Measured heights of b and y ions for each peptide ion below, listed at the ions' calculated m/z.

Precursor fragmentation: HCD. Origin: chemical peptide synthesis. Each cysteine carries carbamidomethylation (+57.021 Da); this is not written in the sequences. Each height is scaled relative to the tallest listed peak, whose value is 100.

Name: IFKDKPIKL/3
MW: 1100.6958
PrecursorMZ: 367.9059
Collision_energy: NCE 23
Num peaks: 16
132.102 4 y1
235.670 7 y4(2+)
260.197 6 y2
261.160 3 b2
299.718 1 y5(2+)
373.281 1 y3
421.279 27 y7(2+)
470.334 10 y4
485.808 8 b8(2+)
494.813 100 y8(2+)
504.282 2 b4
598.429 3 y5
713.456 10 y6
729.429 6 b6
841.551 1 y7
842.513 2 b7

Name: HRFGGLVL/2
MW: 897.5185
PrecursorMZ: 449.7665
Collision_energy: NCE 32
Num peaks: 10
132.102 18 y1
231.170 9 y2
278.143 10 b5(2+)
294.167 5 b2
334.685 28 b6(2+)
384.219 7 b7(2+)
555.279 28 b5
668.363 100 b6
761.467 3 y7
767.431 15 b7

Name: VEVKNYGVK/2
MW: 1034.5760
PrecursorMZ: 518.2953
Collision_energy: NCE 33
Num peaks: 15
147.113 65 y1
229.118 100 b2
246.181 7 y2
303.203 8 y3
328.187 7 b3
354.706 6 y6(2+)
404.240 26 y7(2+)
466.266 11 y4
468.761 6 y8(2+)
570.325 2 b5
580.309 27 y5
708.404 25 y6
790.409 6 b7
807.472 30 y7
936.515 5 y8

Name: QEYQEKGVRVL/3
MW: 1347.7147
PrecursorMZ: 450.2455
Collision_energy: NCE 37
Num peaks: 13
132.102 9 y1
231.170 2 y2
258.108 4 b2
336.232 7 y6(2+)
387.271 13 y3
421.172 5 b3
464.782 3 y8(2+)
486.340 11 y4
543.361 100 y5
546.314 7 y9(2+)
671.456 28 y6
800.499 21 y7
928.557 4 y8

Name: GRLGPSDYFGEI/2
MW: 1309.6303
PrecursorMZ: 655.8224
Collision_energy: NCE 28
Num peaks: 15
132.102 47 y1
214.130 7 b2
261.145 7 y2
318.166 13 y3
384.235 7 b4
423.709 10 b8(2+)
465.234 7 y4
497.243 12 b9(2+)
525.754 27 b10(2+)
590.275 16 b11(2+)
683.347 48 b7
846.410 76 b8
993.479 100 b9
1050.500 85 b10
1179.543 77 b11

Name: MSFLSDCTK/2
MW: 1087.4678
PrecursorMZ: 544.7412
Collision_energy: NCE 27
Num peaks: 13
147.113 3 y1
219.080 41 b2
248.160 3 y2
362.171 1 y6(2+)
366.148 23 b3
408.191 11 y3
435.705 11 y7(2+)
479.232 5 b4
523.218 15 y4
610.250 100 y5
723.334 63 y6
870.403 62 y7
957.435 55 y8

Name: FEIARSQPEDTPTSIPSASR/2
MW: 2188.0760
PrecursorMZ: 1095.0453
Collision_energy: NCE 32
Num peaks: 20
175.119 11 y1
277.118 8 b2
517.273 21 y5
617.341 8 b5
630.357 6 y6
704.373 4 b6
717.389 4 y7
832.431 13 b7
915.489 14 y9
956.990 35 y18(2+)
1016.537 92 y10
1058.526 10 b9
1131.564 8 y11
1173.553 100 b10
1274.601 8 b11
1357.659 31 y13
1485.718 3 y14
1559.734 4 b14
1572.750 12 y15
1672.818 11 b15

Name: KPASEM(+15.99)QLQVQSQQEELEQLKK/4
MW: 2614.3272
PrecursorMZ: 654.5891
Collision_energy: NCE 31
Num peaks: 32
147.113 22 y1
226.155 10 b2
275.208 26 y2
297.192 15 b3
330.655 26 b6(2+)
384.224 16 b4
388.292 12 y3
394.684 40 b7(2+)
451.226 14 b8(2+)
513.267 32 b5
515.255 15 b9(2+)
516.350 18 y4
564.790 6 b10(2+)
572.814 12 y9(2+)
636.843 6 y10(2+)
660.302 51 b6
680.359 51 y11(2+)
744.389 56 y12(2+)
758.477 26 y6
788.361 100 b7
793.923 85 y13(2+)
857.952 62 y14(2+)
887.520 27 y7
901.445 26 b8
914.494 14 y15(2+)
1016.562 29 y8
1029.503 21 b9
1128.572 8 b10
1144.621 26 y9
1272.679 9 y10
1359.711 31 y11
1487.770 8 y12

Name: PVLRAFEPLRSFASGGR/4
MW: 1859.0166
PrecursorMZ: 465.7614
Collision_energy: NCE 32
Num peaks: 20
175.119 2 y1
197.128 5 b2
233.660 1 b4(2+)
289.162 2 y3
342.713 2 b6(2+)
349.861 3 y10(3+)
376.194 6 y4
407.235 5 b7(2+)
447.231 3 y5
475.762 2 y9(2+)
517.611 3 y14(3+)
524.288 40 y10(2+)
555.306 84 y15(3+)
588.329 100 y16(3+)
594.299 1 y6
662.344 2 y12(2+)
681.331 3 y7
684.419 2 b6
697.862 3 y13(2+)
813.462 2 b7

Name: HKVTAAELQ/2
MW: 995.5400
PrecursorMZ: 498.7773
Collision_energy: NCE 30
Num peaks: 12
147.076 100 y1
260.160 37 y2
266.161 5 b2
304.679 3 b6(2+)
365.230 4 b3
369.201 22 b7(2+)
389.203 3 y3
425.743 17 b8(2+)
537.314 4 b5
608.352 14 b6
737.394 42 b7
850.478 33 b8

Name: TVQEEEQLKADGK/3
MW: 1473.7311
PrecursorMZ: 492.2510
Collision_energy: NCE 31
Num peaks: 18
147.113 14 y1
201.123 56 b2
204.134 100 y2
319.161 18 y3
329.182 4 b3
380.222 4 y7(2+)
390.198 40 y4
444.743 12 y8(2+)
509.264 22 y9(2+)
518.293 38 y5
573.786 26 y10(2+)
631.377 32 y6
637.815 40 y11(2+)
687.349 6 y12(2+)
759.436 14 y7
888.479 16 y8
1017.521 22 y9
1146.564 8 y10

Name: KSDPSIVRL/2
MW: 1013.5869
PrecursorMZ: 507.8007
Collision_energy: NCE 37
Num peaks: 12
132.102 1 y1
216.134 2 b2
288.203 2 y2
331.161 8 b3
342.724 2 y6(2+)
387.271 3 y3
500.355 1 y4
587.388 6 y5
628.330 1 b6
684.440 100 y6
799.467 8 y7
886.499 17 y8

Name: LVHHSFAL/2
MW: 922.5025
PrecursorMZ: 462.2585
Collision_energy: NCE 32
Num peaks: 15
132.102 100 y1
203.139 55 y2
213.160 17 b2
287.653 20 y5(2+)
350.219 45 b3
356.182 6 y6(2+)
361.193 29 b6(2+)
396.711 12 b7(2+)
405.716 2 y7(2+)
487.278 27 b4
574.298 75 y5
711.357 31 y6
721.378 33 b6
792.415 29 b7
810.426 10 y7